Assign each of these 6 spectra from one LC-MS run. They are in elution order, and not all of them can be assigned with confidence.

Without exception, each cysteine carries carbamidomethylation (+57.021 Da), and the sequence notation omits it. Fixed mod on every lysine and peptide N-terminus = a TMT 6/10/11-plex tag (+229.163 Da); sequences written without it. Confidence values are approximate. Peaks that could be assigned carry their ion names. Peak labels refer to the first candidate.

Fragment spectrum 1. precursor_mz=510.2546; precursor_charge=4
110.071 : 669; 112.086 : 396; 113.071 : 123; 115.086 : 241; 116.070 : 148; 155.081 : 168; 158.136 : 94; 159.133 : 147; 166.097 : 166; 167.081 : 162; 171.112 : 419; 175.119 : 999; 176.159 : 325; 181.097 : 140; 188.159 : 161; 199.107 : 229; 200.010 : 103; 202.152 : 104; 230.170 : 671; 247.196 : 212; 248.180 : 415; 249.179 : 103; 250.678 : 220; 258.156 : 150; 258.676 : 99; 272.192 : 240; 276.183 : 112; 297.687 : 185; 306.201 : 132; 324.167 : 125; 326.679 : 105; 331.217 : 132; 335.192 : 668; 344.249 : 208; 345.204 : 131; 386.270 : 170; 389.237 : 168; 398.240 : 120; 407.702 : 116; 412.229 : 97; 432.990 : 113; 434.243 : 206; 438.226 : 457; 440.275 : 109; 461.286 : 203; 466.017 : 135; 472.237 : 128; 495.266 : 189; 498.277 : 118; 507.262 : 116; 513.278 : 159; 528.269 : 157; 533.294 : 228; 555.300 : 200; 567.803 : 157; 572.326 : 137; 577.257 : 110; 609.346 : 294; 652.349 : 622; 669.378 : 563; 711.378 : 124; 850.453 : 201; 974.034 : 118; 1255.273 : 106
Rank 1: no confident match

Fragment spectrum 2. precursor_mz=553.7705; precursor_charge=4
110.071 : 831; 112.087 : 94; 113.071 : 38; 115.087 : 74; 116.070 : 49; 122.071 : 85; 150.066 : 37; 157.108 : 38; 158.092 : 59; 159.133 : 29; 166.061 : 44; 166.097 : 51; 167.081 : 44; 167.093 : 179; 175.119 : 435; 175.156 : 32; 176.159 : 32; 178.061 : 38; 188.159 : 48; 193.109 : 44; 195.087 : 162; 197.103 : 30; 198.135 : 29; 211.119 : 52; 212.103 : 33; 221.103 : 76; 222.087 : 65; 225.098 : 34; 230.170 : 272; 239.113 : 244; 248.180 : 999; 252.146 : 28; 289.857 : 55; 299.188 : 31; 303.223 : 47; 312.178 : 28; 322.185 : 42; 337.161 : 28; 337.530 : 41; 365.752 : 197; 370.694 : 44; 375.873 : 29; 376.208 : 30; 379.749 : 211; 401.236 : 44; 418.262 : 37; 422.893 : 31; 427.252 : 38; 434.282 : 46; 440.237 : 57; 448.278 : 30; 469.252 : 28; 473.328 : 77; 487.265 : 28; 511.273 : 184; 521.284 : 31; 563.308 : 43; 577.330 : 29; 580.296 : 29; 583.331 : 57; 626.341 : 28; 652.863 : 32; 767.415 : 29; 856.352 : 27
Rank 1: unidentified

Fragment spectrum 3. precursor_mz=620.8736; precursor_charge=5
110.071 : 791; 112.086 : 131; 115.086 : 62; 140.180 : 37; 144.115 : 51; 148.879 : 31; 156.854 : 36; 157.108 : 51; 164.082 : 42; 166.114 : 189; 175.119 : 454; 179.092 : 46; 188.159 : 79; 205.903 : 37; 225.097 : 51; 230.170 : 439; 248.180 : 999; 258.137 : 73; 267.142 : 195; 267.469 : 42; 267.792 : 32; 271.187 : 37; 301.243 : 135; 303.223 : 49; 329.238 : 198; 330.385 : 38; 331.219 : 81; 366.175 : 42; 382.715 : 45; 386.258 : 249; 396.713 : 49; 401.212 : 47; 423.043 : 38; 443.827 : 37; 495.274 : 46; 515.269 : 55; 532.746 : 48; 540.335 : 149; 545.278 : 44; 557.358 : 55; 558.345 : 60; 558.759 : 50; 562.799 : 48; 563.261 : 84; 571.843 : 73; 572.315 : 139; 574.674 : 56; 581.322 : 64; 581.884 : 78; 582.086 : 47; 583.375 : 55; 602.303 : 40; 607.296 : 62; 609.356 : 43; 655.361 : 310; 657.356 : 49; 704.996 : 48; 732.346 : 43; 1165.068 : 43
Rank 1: no peptide assigned

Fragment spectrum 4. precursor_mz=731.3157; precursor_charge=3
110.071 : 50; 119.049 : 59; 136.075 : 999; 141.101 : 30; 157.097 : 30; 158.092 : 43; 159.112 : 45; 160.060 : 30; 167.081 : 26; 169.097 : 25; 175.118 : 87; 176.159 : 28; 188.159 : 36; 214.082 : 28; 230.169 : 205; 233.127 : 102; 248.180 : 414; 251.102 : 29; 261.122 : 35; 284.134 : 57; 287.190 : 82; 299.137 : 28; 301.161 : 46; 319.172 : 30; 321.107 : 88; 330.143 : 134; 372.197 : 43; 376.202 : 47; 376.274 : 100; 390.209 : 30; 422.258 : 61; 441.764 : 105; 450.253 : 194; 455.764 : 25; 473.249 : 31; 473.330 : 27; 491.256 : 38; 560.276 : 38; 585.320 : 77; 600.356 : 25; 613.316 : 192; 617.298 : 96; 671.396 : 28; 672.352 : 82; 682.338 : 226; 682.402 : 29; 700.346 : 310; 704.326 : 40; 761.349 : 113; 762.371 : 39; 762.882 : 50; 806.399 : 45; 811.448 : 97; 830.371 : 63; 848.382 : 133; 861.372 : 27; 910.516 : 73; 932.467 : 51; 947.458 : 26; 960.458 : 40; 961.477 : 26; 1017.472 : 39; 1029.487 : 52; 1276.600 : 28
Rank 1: none found

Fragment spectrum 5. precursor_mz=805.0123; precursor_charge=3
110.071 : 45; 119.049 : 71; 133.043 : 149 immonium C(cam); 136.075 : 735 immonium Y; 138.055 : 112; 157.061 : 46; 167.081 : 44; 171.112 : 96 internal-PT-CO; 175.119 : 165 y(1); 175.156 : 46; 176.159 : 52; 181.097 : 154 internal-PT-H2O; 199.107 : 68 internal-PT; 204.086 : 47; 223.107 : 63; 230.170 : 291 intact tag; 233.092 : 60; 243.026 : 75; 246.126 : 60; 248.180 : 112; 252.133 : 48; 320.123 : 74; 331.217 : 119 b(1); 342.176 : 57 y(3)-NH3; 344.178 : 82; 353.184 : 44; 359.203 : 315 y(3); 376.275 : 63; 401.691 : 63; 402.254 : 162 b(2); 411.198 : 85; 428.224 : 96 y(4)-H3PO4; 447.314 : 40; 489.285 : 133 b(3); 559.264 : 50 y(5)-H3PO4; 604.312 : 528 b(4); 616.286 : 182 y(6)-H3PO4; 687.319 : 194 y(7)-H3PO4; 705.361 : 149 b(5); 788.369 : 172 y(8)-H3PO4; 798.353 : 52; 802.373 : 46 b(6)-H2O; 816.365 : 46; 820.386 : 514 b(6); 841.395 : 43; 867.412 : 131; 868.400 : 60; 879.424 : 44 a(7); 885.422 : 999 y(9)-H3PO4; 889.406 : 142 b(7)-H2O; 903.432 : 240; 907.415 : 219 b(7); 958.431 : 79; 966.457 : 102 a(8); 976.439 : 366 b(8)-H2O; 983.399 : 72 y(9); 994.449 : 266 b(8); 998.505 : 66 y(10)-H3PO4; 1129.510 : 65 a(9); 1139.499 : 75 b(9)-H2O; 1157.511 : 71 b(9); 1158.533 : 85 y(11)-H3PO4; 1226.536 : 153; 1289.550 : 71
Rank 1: TASDTDSSYCIPTAGMS[Phospho]PSR
Probability correct: 99%
Other possibilities: none
Intensity explained: 76% | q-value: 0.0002 | Protein: GRB2-associated-binding protein 1 (GAB1, Q13480) | Order not shown by the fragments: C10-I11, P12-S17, P18-S19

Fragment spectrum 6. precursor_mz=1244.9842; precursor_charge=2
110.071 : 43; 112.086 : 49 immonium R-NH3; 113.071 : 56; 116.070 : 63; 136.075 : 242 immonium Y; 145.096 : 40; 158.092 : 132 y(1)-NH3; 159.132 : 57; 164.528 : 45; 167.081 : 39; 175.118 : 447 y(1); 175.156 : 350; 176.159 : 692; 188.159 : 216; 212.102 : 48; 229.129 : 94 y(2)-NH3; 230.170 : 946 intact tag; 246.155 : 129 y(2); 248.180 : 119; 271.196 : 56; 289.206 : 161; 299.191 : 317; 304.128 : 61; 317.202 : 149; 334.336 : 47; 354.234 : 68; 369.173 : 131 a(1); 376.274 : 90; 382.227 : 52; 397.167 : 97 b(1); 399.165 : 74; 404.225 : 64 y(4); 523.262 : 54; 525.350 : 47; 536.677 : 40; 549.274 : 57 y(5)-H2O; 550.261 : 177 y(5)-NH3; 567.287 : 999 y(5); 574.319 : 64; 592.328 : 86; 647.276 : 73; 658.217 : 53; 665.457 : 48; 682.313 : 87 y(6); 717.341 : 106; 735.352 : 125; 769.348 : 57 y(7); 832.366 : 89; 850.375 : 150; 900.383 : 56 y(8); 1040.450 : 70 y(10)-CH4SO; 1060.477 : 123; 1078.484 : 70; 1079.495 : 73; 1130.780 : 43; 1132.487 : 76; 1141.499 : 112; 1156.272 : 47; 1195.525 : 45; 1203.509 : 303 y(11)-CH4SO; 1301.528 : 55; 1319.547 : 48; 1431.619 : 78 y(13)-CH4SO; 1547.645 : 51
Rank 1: S[Phospho]M[Oxidation]GYDDLDYGM[Oxidation]MSDYGTAR
Probability correct: 65%
Other possibilities: SM[Oxidation]GY[Phospho]DDLDYGM[Oxidation]MSDYGTAR (prob. 10%); SM[Oxidation]GYDDLDY[Phospho]GM[Oxidation]MSDYGTAR (prob. 5%)
Protein: Catenin delta-1 (CTNND1, O60716)

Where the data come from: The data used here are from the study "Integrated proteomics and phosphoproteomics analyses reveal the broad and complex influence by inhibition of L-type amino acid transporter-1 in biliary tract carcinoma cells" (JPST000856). The sample comes from Homo sapiens. Protein digestion was performed with trypsin. The data come from Q Exactive.